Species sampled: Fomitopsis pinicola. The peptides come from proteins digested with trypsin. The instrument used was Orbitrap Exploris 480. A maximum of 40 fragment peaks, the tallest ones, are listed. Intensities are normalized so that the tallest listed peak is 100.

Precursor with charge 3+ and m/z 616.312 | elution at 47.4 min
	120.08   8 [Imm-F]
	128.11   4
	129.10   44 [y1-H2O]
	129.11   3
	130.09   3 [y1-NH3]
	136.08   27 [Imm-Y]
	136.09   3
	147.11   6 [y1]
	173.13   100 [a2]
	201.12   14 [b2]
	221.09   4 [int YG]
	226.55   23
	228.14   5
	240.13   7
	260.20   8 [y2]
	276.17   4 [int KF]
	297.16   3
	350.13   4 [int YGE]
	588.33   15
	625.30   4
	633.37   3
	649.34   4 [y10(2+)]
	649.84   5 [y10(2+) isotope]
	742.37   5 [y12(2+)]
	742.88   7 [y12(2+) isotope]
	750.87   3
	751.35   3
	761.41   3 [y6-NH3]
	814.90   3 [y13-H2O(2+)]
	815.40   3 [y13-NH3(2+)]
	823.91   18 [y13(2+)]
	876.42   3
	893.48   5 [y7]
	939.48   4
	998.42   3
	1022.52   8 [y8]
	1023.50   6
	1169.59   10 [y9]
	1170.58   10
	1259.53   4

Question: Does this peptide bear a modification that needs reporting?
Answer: No reportable modification.

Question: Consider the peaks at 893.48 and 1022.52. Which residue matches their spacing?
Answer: The residue matching the gap of 129.04 is glutamate (E), residue mass 129.04.

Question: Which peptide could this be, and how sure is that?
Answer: {"SIYGEKFEDENFKLK": "99%"}